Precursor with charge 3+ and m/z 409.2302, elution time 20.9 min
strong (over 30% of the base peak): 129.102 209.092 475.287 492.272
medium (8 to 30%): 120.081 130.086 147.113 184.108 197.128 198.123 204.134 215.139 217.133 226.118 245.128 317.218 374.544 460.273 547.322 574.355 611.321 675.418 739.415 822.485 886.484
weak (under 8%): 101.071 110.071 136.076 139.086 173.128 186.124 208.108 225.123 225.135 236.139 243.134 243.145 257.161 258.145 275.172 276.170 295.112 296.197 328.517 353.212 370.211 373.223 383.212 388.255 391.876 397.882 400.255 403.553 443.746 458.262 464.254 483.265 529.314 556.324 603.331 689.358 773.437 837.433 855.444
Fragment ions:
147.11 → y1 +K
204.13 → y2 +G
317.22 → y3 +L
464.25 → y4 +M(ox)
611.32 → y5 +F
739.42 → y6 +K
370.21 → y6++
886.48 → y7 +F
443.75 → y7++
492.27 → y8++ +P
328.52 → y8+++
556.32 → y9++ +K
243.15 → b2 +NK
129.10 → y1-H2O
130.09 → y1-NH3
186.12 → y2-H2O
400.26 → y4-CH4SO
547.32 → y5-CH4SO
675.42 → y6-CH4SO
822.49 → y7-CH4SO
460.27 → y8-CH4SO++
225.14 → b2-H2O
226.12 → b2-NH3
403.55 → precursor-NH3+++
373.22 → int(KPF)
120.08 → imm F
Suggested sequence: NKPFKFM(ox)LGK (0.99)
Monoisotopic mass: 1224.6689 Da; Bonds covered: 9 of 9; Residues whose order the peaks leave open: none

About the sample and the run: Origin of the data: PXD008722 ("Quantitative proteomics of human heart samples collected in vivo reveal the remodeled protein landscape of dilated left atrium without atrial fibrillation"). Organism: Homo sapiens. The enzyme used for digestion was trypsin. Measured on Q Exactive (HCD).